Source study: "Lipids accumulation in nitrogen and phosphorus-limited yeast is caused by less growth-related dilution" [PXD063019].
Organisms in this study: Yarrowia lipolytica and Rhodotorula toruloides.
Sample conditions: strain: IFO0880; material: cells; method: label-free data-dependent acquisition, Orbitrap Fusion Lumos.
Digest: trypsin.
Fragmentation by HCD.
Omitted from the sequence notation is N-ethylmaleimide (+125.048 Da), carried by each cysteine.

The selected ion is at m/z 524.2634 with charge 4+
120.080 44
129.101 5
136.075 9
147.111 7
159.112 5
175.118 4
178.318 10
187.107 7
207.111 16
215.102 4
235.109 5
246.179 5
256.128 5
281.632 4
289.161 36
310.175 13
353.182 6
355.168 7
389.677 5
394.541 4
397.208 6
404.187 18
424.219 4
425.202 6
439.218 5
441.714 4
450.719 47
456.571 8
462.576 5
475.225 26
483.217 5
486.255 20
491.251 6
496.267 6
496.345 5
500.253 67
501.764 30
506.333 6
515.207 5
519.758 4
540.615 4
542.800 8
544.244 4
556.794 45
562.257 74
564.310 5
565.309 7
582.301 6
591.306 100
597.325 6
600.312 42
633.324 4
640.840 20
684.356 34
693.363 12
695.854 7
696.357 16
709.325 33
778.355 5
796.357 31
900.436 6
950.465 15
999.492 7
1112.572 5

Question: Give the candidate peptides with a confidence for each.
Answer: RFVGHTSDVLSVSFSADNR
Match confidence: 99%
Alternatives: none close

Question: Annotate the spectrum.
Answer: 120.080 imm. F, 159.112 internal SV-CO, 175.118 y1, 187.107 internal SV, 207.111 internal SF-CO, 215.102 internal DV, 235.109 internal SF, 281.632 y5^2, 289.161 y2, 355.168 y6^2, 389.677 y7-H2O^2, 404.187 y3, 441.714 b8-H2O^2, 450.719 b8^2, 462.576 b13^3, 475.225 y4, 483.217 y9-NH3^2, 491.251 b9-H2O^2, 500.253 b9^2, 519.758 parent-H2O^4, 540.615 b15^3, 544.244 y5-H2O, 556.794 b10^2, 562.257 y5, 591.306 b11-H2O^2, 597.325 b5, 600.312 b11^2, 640.840 b12-H2O^2, 684.356 b13-H2O^2, 693.363 b13^2, 709.325 y6, 796.357 y7, 900.436 b8, 999.492 b9, 1112.572 b10